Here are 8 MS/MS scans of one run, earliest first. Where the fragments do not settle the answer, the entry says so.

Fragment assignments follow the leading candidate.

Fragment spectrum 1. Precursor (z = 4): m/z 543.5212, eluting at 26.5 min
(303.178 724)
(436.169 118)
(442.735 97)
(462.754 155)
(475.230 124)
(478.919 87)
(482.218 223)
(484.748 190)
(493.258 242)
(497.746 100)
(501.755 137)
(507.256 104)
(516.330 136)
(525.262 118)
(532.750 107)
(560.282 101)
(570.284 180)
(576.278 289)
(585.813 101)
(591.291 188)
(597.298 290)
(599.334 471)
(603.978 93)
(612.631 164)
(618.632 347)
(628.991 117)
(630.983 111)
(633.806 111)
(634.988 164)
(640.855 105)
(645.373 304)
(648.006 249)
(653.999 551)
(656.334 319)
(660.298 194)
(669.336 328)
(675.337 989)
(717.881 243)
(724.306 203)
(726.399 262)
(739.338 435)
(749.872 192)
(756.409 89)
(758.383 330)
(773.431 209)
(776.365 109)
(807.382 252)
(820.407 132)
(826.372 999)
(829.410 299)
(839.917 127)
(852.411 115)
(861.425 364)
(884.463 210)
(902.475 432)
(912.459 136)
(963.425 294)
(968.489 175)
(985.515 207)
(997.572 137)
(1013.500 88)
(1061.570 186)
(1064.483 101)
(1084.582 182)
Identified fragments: 303.178 y2 +QR, 475.230 y4 +GD, 576.278 y5 +T, 739.338 y6 +Y, 826.372 y7 +S, 963.425 y8 +H, 482.218 y8(2+), 1064.483 y9 +T, 532.750 y9(2+), 618.632 y16(3+), 656.334 y17(3+) +I, 675.337 y18(3+) +G, 839.917 b15-18(2+)
Top candidate: FGIIK(+57.02)GTMTTTHSYTGDQR (prob. 55%); FGIIKGTM(+57.02)TTTHSYTGDQR (prob. 10%)
Same sequence; the site is what is uncertain.
Precursor neutral mass: 2170.056 Da

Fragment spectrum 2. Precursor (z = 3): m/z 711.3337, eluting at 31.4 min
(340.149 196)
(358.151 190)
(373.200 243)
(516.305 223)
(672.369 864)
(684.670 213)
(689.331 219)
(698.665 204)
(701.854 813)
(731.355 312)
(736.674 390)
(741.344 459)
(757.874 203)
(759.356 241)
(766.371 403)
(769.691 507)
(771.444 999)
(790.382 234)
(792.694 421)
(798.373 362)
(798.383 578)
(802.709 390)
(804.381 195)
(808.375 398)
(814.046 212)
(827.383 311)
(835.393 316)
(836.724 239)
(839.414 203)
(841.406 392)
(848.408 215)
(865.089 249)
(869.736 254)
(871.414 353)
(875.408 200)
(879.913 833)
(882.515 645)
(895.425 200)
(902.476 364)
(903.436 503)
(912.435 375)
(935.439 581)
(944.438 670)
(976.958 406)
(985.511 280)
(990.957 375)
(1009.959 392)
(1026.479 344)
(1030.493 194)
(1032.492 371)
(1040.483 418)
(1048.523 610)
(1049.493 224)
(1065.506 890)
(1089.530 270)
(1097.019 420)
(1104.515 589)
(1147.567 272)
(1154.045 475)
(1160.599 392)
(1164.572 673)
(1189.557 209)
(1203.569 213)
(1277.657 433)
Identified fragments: 902.476 y7, 1065.506 y8 +M(+31.99), 1164.572 y9 +V, 1277.657 y10 +L, 798.383 y13(2+) +GNM(+15.99), 879.913 y14(2+) +Y, 944.438 y15(2+) +E, 1009.959 y16(2+) +M, 912.435 y15-64(2+), 935.439 y15-18(2+), 1049.493 b9-18
Top candidate: LMEYGNM(+15.99)LVM(+31.99)EQENVKR (prob. 90%)
Modifications: oxidation on M7 and dioxidation on M10 | Bonds covered: 8 of 16 | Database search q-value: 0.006 | Precursor neutral mass: 2130.979 Da | Order taken from the database: G5-M7, E11-R17

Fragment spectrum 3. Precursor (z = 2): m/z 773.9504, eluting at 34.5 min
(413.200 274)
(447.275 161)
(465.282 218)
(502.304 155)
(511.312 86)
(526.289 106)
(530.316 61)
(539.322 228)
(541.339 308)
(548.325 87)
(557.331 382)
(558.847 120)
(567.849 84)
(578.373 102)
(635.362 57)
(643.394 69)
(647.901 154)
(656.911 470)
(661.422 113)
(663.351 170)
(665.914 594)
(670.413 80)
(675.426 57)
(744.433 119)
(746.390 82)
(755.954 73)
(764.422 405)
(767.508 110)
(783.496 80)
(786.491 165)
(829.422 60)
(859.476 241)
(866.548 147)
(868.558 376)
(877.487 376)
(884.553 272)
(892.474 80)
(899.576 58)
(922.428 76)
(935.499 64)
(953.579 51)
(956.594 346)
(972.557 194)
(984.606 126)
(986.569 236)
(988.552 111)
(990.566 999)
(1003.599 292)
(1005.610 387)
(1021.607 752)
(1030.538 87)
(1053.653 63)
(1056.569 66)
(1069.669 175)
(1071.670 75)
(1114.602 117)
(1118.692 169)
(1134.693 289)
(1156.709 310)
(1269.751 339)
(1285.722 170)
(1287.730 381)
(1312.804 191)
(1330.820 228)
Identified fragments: 557.331 y5, 670.413 y6 +L, 783.496 y7 +L, 884.553 y8 +T, 1021.607 y9 +H, 511.312 y9(2+), 1134.693 y10 +I, 567.849 y10(2+), 1330.820 y12 +PV, 665.914 y12(2+), 413.200 b4, 526.289 b5 +I, 663.351 b6 +H, 877.487 b8 +TL, 990.566 b9 +L, 1287.730 b12 +PLS, 539.322 y5-18, 866.548 y8-18, 1003.599 y9-18, 502.304 y9-18(2+), 558.847 y10-18(2+), 1312.804 y12-18, 656.911 y12-18(2+), 746.390 b7-18, 859.476 b8-18, 972.557 b9-18, 635.362 b12-18(2+), 447.275 internal PVIH, 465.282 internal IHTL, 548.325 internal PVIHT
Top candidate: SEPVIHTLLPLSP(+15.99)K (prob. 65%); SEPVIHTLLP(+15.99)LSPK (prob. 10%)
Same sequence; the site is what is uncertain.
Precursor neutral mass: 1545.886 Da

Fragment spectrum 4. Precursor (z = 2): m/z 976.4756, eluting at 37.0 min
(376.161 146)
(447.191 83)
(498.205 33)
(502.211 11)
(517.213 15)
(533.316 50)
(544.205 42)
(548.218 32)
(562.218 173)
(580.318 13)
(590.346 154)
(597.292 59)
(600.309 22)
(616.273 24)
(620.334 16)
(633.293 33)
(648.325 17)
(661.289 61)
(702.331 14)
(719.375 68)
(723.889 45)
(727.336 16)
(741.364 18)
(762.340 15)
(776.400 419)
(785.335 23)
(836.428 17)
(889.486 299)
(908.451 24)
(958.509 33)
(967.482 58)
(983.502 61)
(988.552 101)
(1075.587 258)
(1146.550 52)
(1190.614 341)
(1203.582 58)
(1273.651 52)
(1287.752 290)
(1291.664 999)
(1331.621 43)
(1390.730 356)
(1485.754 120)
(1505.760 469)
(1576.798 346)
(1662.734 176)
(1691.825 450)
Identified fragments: 533.316 y4, 719.375 y6 +EG, 776.400 y7 +G, 889.486 y8 +I, 988.552 y9 +V, 1075.587 y10 +S, 1190.614 y11 +D, 1291.664 y12 +T, 1390.730 y13 +V, 1505.760 y14 +D, 1576.798 y15 +A, 1691.825 y16 +D, 447.191 b4, 562.218 b5 +D, 661.289 b6 +V, 762.340 b7 +T, 1273.651 y12-18, 544.205 b5-18, 597.292 b6-64, 633.293 a6
Top candidate: M(+15.99)LDADVTDSVIGEGC(+71.04)VIK (prob. 70%)
Precursor neutral mass: 1950.937 Da

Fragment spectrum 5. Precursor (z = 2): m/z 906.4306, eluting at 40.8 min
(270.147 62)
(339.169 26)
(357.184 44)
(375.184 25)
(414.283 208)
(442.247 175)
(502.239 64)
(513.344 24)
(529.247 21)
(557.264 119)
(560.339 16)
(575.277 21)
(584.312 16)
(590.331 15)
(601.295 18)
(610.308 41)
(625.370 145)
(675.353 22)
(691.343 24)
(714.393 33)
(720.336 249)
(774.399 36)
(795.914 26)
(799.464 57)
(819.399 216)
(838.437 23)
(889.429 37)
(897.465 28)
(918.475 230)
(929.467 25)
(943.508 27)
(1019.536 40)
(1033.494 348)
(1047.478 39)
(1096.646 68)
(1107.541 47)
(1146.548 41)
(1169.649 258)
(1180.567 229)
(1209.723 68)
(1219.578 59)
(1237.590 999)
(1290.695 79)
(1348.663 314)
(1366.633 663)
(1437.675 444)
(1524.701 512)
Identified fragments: 442.247 y4, 557.264 y5 +D, 720.336 y6 +Y, 819.399 y7 +V, 918.475 y8 +V, 1033.494 y9 +D, 1180.567 y10 +F, 1237.590 y11 +G, 1366.633 y12 +E, 1437.675 y13 +A, 1524.701 y14 +S, 375.184 b4, 575.277 b6 +AE, 1219.578 y11-18, 270.147 b3-18, 357.184 b4-18
Top candidate: SSLSAEGFDVVYDIN(-17.03)GR (prob. 70%)
Precursor neutral mass: 1810.847 Da

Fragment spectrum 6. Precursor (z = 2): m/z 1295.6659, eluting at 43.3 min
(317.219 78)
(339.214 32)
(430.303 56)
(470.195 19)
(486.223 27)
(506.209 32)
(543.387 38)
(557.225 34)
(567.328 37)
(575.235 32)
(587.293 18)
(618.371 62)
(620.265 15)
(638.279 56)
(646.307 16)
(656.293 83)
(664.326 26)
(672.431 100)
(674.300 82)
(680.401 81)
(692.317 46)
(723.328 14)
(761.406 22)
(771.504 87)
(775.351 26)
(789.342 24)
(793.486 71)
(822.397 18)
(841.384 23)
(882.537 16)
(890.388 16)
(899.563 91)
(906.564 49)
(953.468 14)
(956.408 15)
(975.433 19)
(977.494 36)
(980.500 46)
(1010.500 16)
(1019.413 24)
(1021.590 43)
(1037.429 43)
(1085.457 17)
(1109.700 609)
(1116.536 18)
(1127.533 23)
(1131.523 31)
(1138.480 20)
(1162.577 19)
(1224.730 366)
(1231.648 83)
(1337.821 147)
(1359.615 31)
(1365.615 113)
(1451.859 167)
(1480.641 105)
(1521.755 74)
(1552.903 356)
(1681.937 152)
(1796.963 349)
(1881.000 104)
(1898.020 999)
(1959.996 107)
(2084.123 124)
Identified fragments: 317.219 y3 +LGK, 430.303 y4 +L, 543.387 y5 +L, 672.431 y6 +E, 771.504 y7 +V, 899.563 y8 +Q, 1109.700 y10 +PI, 1224.730 y11 +D, 1337.821 y12 +L, 1451.859 y13 +N, 1552.903 y14 +T, 1681.937 y15 +E, 1796.963 y16 +D, 1898.020 y17 +T, 2084.123 y19 +SV, 506.209 b5, 692.317 b7 +SV, 1037.429 b10 +TDE, 1138.480 b11 +T, 1365.615 b13 +NL, 1480.641 b14 +D, 882.537 y8-17, 1881.000 y17-17, 575.235 b6-18, 674.300 b7-18, 775.351 b8-18, 890.388 b9-18, 1019.413 b10-18, 680.401 internal PIQVEL
Top candidate: TSTTDSVTDETNLDPIQVELLLGK as its M+1 isotope (prob. 99%)
Modifications: none | Bonds covered: 15 of 23 | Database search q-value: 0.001 | Precursor neutral mass: 2589.317 Da (M+1 peak) | Order taken from the database: T1-D5, S6-V7, P15-I16, L22-K24

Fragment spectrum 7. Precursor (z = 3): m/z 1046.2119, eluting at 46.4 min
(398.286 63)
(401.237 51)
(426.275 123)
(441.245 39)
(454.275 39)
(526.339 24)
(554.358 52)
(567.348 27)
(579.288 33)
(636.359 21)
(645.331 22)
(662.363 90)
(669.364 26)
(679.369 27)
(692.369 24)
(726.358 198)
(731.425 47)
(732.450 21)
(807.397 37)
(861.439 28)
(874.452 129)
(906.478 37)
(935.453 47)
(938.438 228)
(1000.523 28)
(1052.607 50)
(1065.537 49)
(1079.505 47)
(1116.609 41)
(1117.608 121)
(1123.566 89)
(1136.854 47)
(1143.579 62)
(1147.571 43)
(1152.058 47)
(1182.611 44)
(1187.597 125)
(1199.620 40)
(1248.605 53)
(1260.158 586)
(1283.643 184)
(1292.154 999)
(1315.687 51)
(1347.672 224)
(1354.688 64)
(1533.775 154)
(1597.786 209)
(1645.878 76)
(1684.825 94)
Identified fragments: 726.358 y6, 938.438 y8 +PN(+0.98), 1123.566 y10 +GK, 1597.786 y14, 1684.825 y15 +S, 935.453 y17(2+) +AN, 1065.537 y19(2+) +LF, 1292.154 y24(2+), 426.275 b5, 874.452 y8-64, 1533.775 y14-64, 1260.158 y24-64(2+), 1283.643 y24-17(2+), 1347.672 y25-17(2+)
Top candidate: AGLALQPIATALFANSPFTEGKPN(+0.98)GFLSM(+15.99)R (prob. 85%)
Modifications: deamidation on N24 and oxidation on M29 | Bonds covered: 9 of 29 | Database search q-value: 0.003 | Precursor neutral mass: 3135.614 Da | Order taken from the database: A1-L5, P7-A11, L12-F13, A14-N15, P17-E20, G21-K22, P23-N24, G25-R30

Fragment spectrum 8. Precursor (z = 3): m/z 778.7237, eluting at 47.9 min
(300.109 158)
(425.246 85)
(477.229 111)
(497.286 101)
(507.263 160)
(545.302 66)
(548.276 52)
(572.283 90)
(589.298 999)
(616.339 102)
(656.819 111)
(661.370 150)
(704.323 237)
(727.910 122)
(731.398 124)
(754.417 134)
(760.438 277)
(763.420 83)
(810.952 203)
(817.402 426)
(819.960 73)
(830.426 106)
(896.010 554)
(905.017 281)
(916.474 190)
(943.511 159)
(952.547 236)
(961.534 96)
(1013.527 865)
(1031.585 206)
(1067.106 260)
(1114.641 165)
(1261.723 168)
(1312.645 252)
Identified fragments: 589.298 y4, 704.323 y5 +D, 817.402 y6 +L, 916.474 y7 +V, 1013.527 y8 +P, 507.263 y8(2+), 1312.645 y11 +PSD, 656.819 y11(2+), 477.229 b4, 760.438 b7 +LAV
Top candidate: ALYELAVFDPSDPVLDPMWR (prob. 90%)
Modifications: none | Bonds covered: 8 of 19 | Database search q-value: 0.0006 | Organism: Arabidopsis thaliana | Precursor neutral mass: 2333.149 Da | Order taken from the database: A1-E4, L5-V7, F8-D9, P10-D12, P17-R20

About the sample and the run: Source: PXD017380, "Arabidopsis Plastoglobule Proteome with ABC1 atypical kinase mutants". The sample derives from Arabidopsis thaliana. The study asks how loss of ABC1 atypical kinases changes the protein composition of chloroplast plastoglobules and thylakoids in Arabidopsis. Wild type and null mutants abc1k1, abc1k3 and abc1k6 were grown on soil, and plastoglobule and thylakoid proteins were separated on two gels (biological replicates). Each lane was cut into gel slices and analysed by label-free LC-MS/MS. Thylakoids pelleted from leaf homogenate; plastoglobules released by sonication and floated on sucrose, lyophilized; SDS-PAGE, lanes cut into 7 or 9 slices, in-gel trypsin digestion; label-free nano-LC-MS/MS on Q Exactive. Conditions of this sample: strain: Col-0; time: 2.5 weeks growth; medium: soil, 16 hour photoperiod. The digest was prepared with trypsin. The measurements were made on Q Exactive.